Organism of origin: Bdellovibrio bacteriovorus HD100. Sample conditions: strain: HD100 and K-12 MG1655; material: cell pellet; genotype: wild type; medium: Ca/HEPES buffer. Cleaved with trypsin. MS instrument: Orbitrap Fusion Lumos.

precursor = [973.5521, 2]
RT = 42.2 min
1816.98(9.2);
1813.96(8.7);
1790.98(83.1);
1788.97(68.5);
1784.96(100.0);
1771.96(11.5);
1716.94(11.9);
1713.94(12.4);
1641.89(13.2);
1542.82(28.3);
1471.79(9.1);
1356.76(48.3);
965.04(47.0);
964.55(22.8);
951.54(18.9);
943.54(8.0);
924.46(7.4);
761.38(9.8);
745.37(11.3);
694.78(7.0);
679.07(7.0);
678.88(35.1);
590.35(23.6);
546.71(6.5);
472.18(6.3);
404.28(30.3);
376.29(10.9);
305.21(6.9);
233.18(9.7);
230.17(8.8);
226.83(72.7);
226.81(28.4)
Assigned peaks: 761.38 (y6); 924.46 (y7 +Y); 1356.76 (y8 +K[+304.2071]); 678.88 (y8(2+)); 1471.79 (y9 +D); 1542.82 (y10 +A); 404.28 (b1 +[+304.2071]-V); 590.35 (b3 +AD); 1771.96 (b10); 376.29 (a1); 964.55 (parent-H2O(2+)); 965.04 (parent-NH3(2+)); 305.21 (cleaved tag)
Proposed sequence: [+304.2071]-VADK[+304.2071]YTQQTQR
Chance of being right: 0.99
Runners-up: none
Intensity explained: 37%; Bonds covered: 6 of 10; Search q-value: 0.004; From protein: Protease (Bd1077, Q6MNZ5); Position in protein: 443-453; Organism: Bdellovibrio bacteriovorus